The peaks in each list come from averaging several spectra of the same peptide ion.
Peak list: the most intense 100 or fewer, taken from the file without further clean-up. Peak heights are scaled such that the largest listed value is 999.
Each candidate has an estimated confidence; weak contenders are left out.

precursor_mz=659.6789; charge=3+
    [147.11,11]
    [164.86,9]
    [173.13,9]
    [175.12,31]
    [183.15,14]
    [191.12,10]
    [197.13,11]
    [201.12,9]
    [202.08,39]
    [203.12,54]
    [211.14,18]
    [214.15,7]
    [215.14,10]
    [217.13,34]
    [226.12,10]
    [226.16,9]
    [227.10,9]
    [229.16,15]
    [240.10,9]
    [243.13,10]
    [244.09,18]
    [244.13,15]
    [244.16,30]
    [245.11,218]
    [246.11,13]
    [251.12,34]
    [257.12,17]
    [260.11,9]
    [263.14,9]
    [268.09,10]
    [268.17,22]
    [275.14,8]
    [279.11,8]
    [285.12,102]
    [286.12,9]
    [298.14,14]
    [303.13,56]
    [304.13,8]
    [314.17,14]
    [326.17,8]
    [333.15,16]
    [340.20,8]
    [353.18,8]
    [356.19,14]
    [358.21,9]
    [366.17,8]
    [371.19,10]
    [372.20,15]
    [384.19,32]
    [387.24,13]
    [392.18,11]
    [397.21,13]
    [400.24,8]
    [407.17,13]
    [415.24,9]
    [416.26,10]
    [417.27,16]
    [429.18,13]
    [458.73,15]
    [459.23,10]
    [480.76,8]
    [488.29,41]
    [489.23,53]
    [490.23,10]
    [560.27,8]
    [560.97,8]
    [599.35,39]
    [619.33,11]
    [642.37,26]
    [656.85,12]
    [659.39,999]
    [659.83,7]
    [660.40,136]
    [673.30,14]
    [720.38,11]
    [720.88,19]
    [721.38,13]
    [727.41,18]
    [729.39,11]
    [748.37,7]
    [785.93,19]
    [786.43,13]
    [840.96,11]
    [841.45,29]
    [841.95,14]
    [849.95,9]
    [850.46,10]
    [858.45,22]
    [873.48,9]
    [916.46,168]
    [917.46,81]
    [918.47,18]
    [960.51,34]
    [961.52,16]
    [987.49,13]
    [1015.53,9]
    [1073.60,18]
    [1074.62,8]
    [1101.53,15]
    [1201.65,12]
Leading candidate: FMQLQQQISAERLQEK
Conf.: 0.90
PTMs: none | Chemical formula: C85H141N25O27S | Monoisotopic mass: 1976.0149 Da | Explained intensity: 11% | Bond coverage: 8 of 15 | Taxon: Escherichia coli | Stretches of unproven order: F1-M2, A10-E15
Marked peaks:
251.12 a2
960.51 y8
841.45 y14-NH3²⁺
720.88 y12-NH3²⁺
785.93 y13²⁺
1073.60 y9
961.52 y8 iso1
841.95 y14-NH3²⁺ iso1
407.17 b3
786.43 y13²⁺ iso1
721.38 y12-NH3²⁺ iso1
1201.65 y10
656.85 y11-NH3²⁺
729.39 y12²⁺
840.96 y14-H2O²⁺
147.11 y1
720.38 y12-H2O²⁺
850.46 y14²⁺ iso1
849.95 y14²⁺
873.48 y7
480.76 y8²⁺
279.11 b2
1074.62 y9 iso1

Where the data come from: The sample was prepared from Escherichia coli. The method of fragmentation was HCD.